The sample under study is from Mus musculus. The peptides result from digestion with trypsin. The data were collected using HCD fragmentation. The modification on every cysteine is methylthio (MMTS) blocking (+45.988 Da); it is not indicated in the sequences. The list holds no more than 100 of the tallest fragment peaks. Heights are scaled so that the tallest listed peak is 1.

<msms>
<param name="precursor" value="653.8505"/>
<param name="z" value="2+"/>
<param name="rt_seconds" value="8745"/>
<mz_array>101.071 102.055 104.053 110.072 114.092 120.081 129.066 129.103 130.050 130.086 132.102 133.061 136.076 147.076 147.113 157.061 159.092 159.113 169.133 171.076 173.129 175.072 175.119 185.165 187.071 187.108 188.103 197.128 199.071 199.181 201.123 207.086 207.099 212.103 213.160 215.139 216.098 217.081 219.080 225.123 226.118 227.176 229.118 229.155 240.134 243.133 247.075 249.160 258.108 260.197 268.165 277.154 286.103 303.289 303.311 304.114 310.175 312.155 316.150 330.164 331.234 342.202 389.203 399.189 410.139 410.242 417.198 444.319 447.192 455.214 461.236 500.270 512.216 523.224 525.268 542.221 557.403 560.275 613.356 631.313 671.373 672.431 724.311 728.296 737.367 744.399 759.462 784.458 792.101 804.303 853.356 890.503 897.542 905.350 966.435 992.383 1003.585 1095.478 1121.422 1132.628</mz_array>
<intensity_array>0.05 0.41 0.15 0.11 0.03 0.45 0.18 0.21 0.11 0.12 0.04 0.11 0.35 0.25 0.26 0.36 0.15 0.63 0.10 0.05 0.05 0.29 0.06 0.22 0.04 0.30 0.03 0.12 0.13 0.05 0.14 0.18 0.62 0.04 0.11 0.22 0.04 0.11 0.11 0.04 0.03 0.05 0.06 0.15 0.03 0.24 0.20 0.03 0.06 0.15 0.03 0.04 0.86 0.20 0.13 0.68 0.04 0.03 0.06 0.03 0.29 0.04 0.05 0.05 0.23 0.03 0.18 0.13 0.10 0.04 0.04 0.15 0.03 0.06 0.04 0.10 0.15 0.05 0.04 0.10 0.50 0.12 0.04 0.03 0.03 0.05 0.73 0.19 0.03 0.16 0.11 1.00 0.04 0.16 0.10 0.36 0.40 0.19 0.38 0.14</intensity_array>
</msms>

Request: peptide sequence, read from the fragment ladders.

Neutral precursor mass: 1305.686 Da, from m/z 653.8505 at charge 2+.

The y series goes from the C-terminus, and its starting value is water plus a proton (19.018):
y1 147.113: +128.095 = K
y2 260.197: +113.084 = L/I
y3 331.234: +71.037 = A
y4 444.319: +113.085 = L/I
y5 557.403: +113.084 = L/I
y6 672.431: +115.028 = D
y7 759.462: +87.031 = S
y8 890.503: +131.041 = M
y9 1003.585: +113.082 = L/I
y10 1132.628: +129.043 = E
Going from the last y ion to the whole peptide (MH+): 174.07 = maybe S + S

b series read N-terminus first; origin at a proton (1.007):
b2 175.072: +174.065 = maybe S + S
b3 304.114: +129.042 = E
b4 417.198: +113.084 = L/I

Together the steps give <174.065>ELMSDLLALK, with each open stretch written as its mass. L is written for L/I.

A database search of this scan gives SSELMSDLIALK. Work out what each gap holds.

The gap of 174.065 is SS, calculated 174.064.
Its calculated mass is 1305.685 Da, and the precursor gives 1305.686.

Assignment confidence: very strong, 99%
Ions assigned:
  147.113 y1
  260.197 y2
  331.234 y3
  444.319 y4
  557.403 y5
  672.431 y6
  759.462 y7
  890.503 y8
  1003.585 y9
  1132.628 y10
  175.072 b2
  304.114 b3
  417.198 b4
  129.103 y1-H2O
  130.086 y1-NH3
  157.061 b2-H2O
  286.103 b3-H2O
  399.189 b4-H2O
  147.076 a2
  389.203 a4
  312.155 SEL-H2O internal
  330.164 SEL internal
  342.202 DLI internal
  447.192 LMSD internal
  102.055 imm(E)
  104.053 imm(M)
Looks chimeric with: SVESTCLCFAR (2+, m/z 654.27): y1 175.119, b2 187.108, b3 316.150, y4 542.221, y6 804.303, y7 905.350, y8 992.383, y9 1121.422